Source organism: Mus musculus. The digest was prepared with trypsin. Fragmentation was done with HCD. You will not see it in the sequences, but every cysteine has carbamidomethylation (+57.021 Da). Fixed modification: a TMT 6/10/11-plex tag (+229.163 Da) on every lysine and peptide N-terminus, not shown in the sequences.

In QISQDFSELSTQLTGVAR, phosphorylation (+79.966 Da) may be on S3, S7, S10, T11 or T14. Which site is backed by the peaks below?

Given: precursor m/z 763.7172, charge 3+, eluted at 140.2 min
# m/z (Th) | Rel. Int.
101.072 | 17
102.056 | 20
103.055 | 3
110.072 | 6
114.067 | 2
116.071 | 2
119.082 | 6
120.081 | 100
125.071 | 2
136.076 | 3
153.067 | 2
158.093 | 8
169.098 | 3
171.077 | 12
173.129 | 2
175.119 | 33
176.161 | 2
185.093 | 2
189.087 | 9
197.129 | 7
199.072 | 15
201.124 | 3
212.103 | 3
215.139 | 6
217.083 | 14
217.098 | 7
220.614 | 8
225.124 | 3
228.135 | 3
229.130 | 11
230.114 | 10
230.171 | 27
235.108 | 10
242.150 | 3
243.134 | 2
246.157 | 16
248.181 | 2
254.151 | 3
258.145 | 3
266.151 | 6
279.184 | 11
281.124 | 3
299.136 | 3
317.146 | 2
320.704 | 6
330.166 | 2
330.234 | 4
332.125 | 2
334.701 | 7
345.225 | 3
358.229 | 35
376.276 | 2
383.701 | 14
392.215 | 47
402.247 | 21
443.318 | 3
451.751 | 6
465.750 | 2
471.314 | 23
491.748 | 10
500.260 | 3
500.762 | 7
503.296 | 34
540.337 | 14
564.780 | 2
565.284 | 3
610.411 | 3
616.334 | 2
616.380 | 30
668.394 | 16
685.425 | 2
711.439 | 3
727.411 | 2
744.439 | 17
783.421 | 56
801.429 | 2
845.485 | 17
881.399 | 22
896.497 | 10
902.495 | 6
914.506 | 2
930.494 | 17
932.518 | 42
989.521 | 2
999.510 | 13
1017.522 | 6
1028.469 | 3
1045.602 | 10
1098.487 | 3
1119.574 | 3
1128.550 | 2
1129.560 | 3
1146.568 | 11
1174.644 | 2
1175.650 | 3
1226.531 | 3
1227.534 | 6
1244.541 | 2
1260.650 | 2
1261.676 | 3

The observation of b5 at 881.399, b6 at 1028.469 and y12 at 1261.676 is consistent with S3 and inconsistent with S7. For b5 at 881.399, y9 at 932.518 and y10 at 1045.602, S3 gives a match and placement on S10 gives none. Ion(s) y8 at 845.485, b5 at 881.399 and y9 at 932.518: match for S3, no match for T11. So it is S3: QIS(ph)QDFSELSTQLTGVAR.

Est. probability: 99%
Annotation: immonium Q = 101.072; immonium E = 102.056; immonium F = 120.081; y1-NH3 = 158.093; internal ST-H2O = 171.077; internal LS-CO = 173.129; y1 = 175.119; internal ST = 189.087; internal LT-H2O = 197.129; internal SE-H2O = 199.072; internal LS = 201.124; internal TQ-H2O = 212.103; internal LT = 215.139; internal SE = 217.083; internal FS-H2O = 217.098; internal EL-H2O = 225.124; internal GVA = 228.135; y2-NH3 = 229.130; internal TQ = 230.114; intact tag = 230.171; internal FS = 235.108; internal QL = 242.150; internal EL = 243.134; y2 = 246.157; internal TGV = 258.145; internal STQ-H2O = 299.136; internal STQ = 317.146; internal SEL = 330.166; a1 = 330.234; y3 = 345.225; b1 = 358.229; y4 = 402.247; a2 = 443.318; b2 = 471.314; y5 = 503.296; b3-H3PO4 = 540.337; y6 = 616.380; b4-H3PO4 = 668.394; y7-NH3 = 727.411; y7 = 744.439; b5-H3PO4 = 783.421; y8 = 845.485; b5 = 881.399; y9-H2O = 914.506; b6-H3PO4 = 930.494; y9 = 932.518; b7-H3PO4 = 1017.522; b6 = 1028.469; y10 = 1045.602; b8-H3PO4 = 1146.568; y11 = 1174.644; y11 iso1 = 1175.650; b8-H2O = 1226.531; b8 = 1244.541; y12 = 1261.676